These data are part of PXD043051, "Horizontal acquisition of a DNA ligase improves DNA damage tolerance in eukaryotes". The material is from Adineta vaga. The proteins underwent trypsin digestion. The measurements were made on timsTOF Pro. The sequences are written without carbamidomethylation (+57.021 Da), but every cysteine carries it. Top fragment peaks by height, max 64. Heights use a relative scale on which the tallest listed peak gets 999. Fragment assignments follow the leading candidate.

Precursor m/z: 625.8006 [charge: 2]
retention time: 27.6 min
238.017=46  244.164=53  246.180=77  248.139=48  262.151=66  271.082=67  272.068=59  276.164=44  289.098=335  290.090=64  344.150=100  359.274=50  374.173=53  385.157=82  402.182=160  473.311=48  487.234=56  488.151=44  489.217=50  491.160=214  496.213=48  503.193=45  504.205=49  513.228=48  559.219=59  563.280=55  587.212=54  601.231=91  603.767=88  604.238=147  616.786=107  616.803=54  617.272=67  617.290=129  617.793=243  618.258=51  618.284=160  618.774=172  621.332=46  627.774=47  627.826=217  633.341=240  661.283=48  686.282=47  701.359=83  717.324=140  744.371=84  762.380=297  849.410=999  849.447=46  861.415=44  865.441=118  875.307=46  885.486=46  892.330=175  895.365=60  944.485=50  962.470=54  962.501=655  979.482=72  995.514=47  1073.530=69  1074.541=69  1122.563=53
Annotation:
y2+	246.180
b2-H2O+	271.082
b2-NH3+	272.068
b2+	289.098
b3-NH3+	385.157
b3+	402.182
y4+	473.311
internal CNIV	487.234
b4+	489.217
internal SECN	491.160
b5-NH3+	601.231
precursor-H2O++	616.786
precursor-NH3++	617.290
b5+	618.258
y5+	633.341
y6-H2O+	744.371
y6+	762.380
y7+	849.410
b7-NH3+	875.307
b7+	892.330
y8-H2O+	944.485
y8+	962.501
y9-NH3+	1073.530
y9-NH3+ isotope	1074.541
Leading candidate: CQLSECNIVK
Estimated probability: 0.99
Elemental formula: C50H87N15O18S2
Calculated monoisotopic mass: 1249.5795 Da
Explained intensity: 58%
Bonds covered: 7 of 9
Precursor neutral mass: 1249.587 Da